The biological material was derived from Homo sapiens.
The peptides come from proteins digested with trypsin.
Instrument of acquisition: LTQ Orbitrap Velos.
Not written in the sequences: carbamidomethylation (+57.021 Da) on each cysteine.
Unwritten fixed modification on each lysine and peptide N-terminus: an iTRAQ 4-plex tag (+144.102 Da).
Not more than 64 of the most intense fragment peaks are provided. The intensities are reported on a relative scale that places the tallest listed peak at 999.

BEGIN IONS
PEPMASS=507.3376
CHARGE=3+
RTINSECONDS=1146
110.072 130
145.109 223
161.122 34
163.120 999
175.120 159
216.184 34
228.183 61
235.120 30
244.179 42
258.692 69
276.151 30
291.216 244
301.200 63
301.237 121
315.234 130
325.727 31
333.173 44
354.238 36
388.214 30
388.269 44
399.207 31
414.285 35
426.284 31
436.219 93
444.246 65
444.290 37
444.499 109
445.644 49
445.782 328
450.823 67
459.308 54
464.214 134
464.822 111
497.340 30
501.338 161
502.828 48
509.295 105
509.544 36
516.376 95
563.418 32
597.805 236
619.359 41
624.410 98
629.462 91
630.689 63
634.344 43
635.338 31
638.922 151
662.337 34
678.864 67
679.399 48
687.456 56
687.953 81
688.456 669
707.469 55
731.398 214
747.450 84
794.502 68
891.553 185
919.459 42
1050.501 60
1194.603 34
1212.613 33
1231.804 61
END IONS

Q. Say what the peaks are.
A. 145.109 whole tag | 216.184 a1 | 244.179 b1 | 258.692 b2++ | 291.216 y1 | 315.234 b3++ | 325.727 y3++ | 354.238 y4++ | 426.284 y8+++ | 501.338 prec-H2O+++ | 516.376 b2 | 563.418 y2 | 629.462 b3 | 638.922 y8++ | 707.469 y4 | 794.502 y5 | 891.553 y6

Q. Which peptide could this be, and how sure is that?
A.
* VKLPSGSKK [very high]